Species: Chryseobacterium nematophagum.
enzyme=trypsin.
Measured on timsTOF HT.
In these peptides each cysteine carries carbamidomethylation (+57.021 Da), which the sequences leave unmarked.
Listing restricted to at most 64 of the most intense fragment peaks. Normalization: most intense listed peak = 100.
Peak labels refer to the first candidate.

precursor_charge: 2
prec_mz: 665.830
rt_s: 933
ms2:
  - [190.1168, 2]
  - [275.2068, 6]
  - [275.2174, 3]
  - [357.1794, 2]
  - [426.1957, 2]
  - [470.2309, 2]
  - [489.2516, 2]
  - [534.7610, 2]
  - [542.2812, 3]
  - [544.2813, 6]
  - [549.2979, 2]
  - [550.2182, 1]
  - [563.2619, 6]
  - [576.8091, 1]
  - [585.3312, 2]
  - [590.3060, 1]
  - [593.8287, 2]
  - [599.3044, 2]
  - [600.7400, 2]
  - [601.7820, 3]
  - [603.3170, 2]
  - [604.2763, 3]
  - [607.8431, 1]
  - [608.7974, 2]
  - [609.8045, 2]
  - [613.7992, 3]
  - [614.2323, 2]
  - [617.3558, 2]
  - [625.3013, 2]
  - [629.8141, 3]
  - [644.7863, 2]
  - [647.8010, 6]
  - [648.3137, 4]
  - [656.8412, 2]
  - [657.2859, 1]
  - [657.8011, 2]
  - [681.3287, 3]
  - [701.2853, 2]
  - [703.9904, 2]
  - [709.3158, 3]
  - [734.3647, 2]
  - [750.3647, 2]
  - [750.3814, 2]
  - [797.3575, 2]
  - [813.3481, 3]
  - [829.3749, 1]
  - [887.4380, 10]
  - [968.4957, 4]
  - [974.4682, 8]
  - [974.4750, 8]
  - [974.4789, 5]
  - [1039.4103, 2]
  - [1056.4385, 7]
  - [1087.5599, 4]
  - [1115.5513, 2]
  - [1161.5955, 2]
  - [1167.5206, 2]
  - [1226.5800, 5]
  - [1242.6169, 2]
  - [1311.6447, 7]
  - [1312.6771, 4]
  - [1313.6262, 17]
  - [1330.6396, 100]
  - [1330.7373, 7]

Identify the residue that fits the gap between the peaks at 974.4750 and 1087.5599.
They sit 113.0849 apart, and that matches leucine or isoleucine (L/I) (residue mass 113.0841).

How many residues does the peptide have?
Length: 11 residues.

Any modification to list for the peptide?
None.

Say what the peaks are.
275.2068 y2, 357.1794 b3, 426.1957 b4-18, 544.2813 y9(2+), 563.2619 b5-18, 608.7974 y10(2+), 681.3287 a6, 709.3158 b6, 750.3814 y6, 887.4380 y7, 974.4750 y8, 1039.4103 b9-17, 1056.4385 b9, 1087.5599 y9, 1167.5206 b10-17, 1330.6396 precursor

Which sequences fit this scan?
NELSHQSMEKK
Certainty: near certain, 99%
Next best: none

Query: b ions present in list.
b3, b6 and b9.